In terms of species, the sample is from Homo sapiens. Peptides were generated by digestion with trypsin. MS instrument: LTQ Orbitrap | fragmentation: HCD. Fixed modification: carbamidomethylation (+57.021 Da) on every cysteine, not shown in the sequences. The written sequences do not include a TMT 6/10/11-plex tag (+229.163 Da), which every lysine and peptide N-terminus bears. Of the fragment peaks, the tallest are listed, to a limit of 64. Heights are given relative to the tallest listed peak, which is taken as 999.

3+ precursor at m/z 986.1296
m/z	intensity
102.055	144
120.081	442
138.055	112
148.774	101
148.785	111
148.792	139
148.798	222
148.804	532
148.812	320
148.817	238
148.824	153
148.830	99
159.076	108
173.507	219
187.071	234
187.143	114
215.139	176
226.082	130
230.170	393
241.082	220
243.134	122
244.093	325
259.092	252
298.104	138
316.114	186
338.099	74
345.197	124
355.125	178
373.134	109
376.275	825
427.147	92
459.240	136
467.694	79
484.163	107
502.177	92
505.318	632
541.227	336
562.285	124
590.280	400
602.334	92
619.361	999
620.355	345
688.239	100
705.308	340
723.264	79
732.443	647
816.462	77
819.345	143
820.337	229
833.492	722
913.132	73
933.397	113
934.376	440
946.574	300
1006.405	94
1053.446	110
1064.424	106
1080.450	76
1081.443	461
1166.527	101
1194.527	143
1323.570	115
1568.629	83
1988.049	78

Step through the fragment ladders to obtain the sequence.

Precursor m/z = 986.1296, charge = 3+, neutral mass = 2955.367 Da.

y series, read from the C-terminus, beginning at water plus a proton (19.018):
y1 376.275: +357.257 = K(+229.16)
y2 505.318: +129.043 = E
y3 619.361: +114.043 = N
y4 732.443: +113.082 = L/I
y5 833.492: +101.049 = T
y6 946.574: +113.082 = L/I
Last y -> MH+ (whole peptide): 2009.80 = a stretch of undetermined residues

b series read N-terminus first; origin at a proton (1.007):
b1 345.197: +344.190 = D with the terminal +229.16
b2 459.240: +114.043 = N
b3 590.280: +131.040 = M
b4 705.308: +115.028 = tentatively D
b5 820.337: +115.029 = D
b6 934.376: +114.039 = N
b7 1081.443: +147.067 = F
b8 1194.527: +113.084 = L/I
b9 1323.570: +129.043 = E

Between the cleavages of b 1323.570 and y 946.574, by the precursor mass: 687.24 = a stretch of undetermined residues

The steps fix DNM[115.028 Da]DNFLE[687.24 Da]LTLNEK, where a mass stands for residues that they leave open. Each L may be isoleucine.

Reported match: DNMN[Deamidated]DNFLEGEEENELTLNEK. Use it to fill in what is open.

115.028 Da is N[Deamidated], whose residues add up to 115.027.
687.24 Da is GEEENE, whose residues add up to 687.235.
The whole peptide comes to 2955.370 Da, against 2955.367 measured.

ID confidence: almost certain
Labelled peaks: 102.06: immonium E, 120.08: immonium F, 159.08: int EG-28, 187.07: int EG, 187.14: int LT-28, 215.14: int LT, 226.08: int EN-18, 230.17: tag ion, 241.08: int EE-18, 243.13: int LE, 244.09: int EN, 259.09: int EE, 298.10: int EGE-18, 316.11: int EGE, 345.20: b1, 355.13: int EEN-18, 373.13: int EEN, 376.28: y1, 459.24: b2, 502.18: int EEEN, 505.32: y2, 562.29: a3, 590.28: b3, 602.33: y3-17, 619.36: y3, 705.31: b4, 732.44: y4, 816.46: y5-17, 820.34: b5, 833.49: y5, 934.38: b6, 946.57: y6, 1053.45: a7, 1064.42: b7-17, 1081.44: b7, 1166.53: a8, 1194.53: b8, 1323.57: b9